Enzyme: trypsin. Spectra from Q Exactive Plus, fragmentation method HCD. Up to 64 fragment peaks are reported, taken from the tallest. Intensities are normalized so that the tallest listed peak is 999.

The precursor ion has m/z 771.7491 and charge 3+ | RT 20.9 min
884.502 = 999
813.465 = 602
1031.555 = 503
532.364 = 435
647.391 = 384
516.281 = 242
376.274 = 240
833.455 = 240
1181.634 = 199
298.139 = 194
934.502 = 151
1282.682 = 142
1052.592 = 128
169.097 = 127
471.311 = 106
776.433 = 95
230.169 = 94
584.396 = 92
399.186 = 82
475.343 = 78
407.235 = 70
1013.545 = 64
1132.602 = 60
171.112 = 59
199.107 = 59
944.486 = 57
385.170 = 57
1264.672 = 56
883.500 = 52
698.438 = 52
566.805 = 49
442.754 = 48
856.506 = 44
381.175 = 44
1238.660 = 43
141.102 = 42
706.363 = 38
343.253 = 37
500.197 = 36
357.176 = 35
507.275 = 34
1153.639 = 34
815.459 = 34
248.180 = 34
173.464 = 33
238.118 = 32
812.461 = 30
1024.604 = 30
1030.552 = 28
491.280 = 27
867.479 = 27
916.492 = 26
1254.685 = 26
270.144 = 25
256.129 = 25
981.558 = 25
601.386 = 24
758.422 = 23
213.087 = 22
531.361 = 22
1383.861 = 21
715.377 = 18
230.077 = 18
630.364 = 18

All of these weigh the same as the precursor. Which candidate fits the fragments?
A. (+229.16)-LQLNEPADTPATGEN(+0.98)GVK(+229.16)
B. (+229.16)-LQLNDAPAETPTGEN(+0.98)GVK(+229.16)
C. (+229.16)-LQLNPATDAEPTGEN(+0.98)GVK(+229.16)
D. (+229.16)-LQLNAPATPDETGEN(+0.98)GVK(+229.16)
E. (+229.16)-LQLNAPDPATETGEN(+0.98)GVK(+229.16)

Candidate B. Matches (b and y ions) = 11 for A, 22 for B, 15 for C, 11 for D and 12 for E.

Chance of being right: 99%
Fragment matches: b_6 at 884.502, b_5 at 813.465, y_8 at 1031.555, y_3 at 532.364, y_4 at 647.391, y_8(2+) at 516.281, y_1 at 376.274, y_6 at 833.455, b_9 at 1181.634, PAE internal at 298.139, y_7 at 934.502, b_10 at 1282.682, b_8 at 1052.592, AP internal at 169.097, b_2 at 471.311, y_5 at 776.433, tag ion at 230.169, b_3 at 584.396, PAET internal at 399.186, y_2 at 475.343, y_8-H2O at 1013.545, y_9 at 1132.602, TP-CO internal at 171.112, TP internal at 199.107, PTGE internal at 385.170, b_10-H2O at 1264.672, b_4 at 698.438, y_9(2+) at 566.805, a_6 at 856.506, AP-CO internal at 141.102, y_12-H2O(2+) at 706.363, b_1 at 343.253, PTGEN(+0.98) internal at 500.197, TPTG internal at 357.176, y_8-H2O(2+) at 507.275, a_9 at 1153.639, PTG-H2O internal at 238.118, a_8 at 1024.604, b_6-NH3 at 867.479, y_7-H2O at 916.492, a_10 at 1254.685, PTG internal at 256.129, b_7 at 981.558, y_5-H2O at 758.422, y_12(2+) at 715.377, ND internal at 230.077, y_4-NH3 at 630.364